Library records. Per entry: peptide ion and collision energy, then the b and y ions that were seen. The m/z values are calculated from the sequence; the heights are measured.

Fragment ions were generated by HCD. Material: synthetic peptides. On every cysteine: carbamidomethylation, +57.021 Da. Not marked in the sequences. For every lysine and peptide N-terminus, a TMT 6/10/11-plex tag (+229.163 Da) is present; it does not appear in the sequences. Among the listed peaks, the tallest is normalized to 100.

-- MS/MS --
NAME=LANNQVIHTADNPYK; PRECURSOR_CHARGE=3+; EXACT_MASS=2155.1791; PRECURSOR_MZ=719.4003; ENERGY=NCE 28
318.700 6 = y3++
343.254 15 = b1
376.276 31 = y1
414.291 10 = b2
519.277 2 = y7++
528.334 10 = b3
539.339 15 = y2
560.327 68 = b8++
587.806 40 = y8++
610.851 49 = b9++
636.392 100 = y3
642.377 10 = b4
644.348 9 = y9++
646.370 16 = b10++
693.883 2 = y10++
703.883 51 = b11++
750.435 52 = y4
760.905 37 = b12++
770.436 42 = b5
809.431 4 = b13++
865.462 21 = y5
869.504 49 = b6
890.963 2 = b14++
907.473 2 = y14++
936.499 26 = y6
982.588 46 = b7
1037.547 27 = y7
1119.647 2 = b8
1174.605 11 = y8
1287.689 3 = y9

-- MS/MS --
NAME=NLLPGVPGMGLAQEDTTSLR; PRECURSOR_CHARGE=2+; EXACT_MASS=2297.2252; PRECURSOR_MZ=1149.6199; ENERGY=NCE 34
175.119 4 = y1
344.213 22 = b1
375.235 1 = y3
457.297 68 = b2
476.283 2 = y4
570.381 100 = b3
577.330 26 = y5
667.434 2 = b4
692.357 5 = y6
724.456 14 = b5
738.362 6 = y14++
821.400 2 = y7
823.524 31 = b6
864.933 3 = y17++
921.475 1 = y18++
949.458 2 = y8
1020.496 3 = y9
1108.639 1 = b9
1190.601 4 = y11
1321.642 1 = y12
1378.663 2 = y13
1475.716 36 = y14
1631.806 2 = y16
1728.859 30 = y17
1841.943 2 = y18

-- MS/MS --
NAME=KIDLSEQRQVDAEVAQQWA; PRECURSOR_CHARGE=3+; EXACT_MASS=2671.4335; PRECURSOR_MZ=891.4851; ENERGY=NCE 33
276.134 43 = y2
294.218 2 = b1++
350.760 2 = b2++
404.193 8 = y3
408.273 33 = b3++
464.815 2 = b4++
508.331 4 = b5++
532.251 1 = y4
572.853 7 = b6++
587.428 10 = b1
603.289 2 = y5
636.882 3 = b7++
700.512 4 = b2
714.932 10 = b8++
778.962 7 = b9++
815.539 27 = b3
828.496 10 = b10++
886.009 70 = b11++
921.528 12 = b12++
986.049 100 = b13++
1035.583 66 = b14++
1071.102 74 = b15++
1135.131 71 = b16++
1144.698 11 = b6
1199.161 48 = b17++

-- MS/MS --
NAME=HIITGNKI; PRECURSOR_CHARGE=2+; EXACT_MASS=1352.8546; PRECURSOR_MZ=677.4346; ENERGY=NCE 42
367.229 100 = b1
480.313 58 = b2
489.360 14 = y2
593.397 28 = b3
603.403 8 = y3
660.424 20 = y4
694.445 5 = b4
751.466 4 = b5
761.472 38 = y5
865.509 7 = b6
874.556 36 = y6
987.640 19 = y7

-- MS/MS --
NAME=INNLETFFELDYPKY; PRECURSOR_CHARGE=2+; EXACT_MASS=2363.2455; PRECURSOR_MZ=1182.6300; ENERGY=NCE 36
343.254 26 = b1
457.297 20 = b2
539.339 6 = y2
571.340 32 = b3
636.392 100 = y3
684.424 22 = b4
799.455 64 = y4
813.467 32 = b5
914.514 25 = b6
1027.566 7 = y6
1061.583 11 = b7
1092.093 2 = b14++
1156.609 4 = y7
1208.651 6 = b8
1303.677 4 = y8
1337.694 7 = b9
1450.746 3 = y9
1551.793 1 = y10
1565.805 6 = b11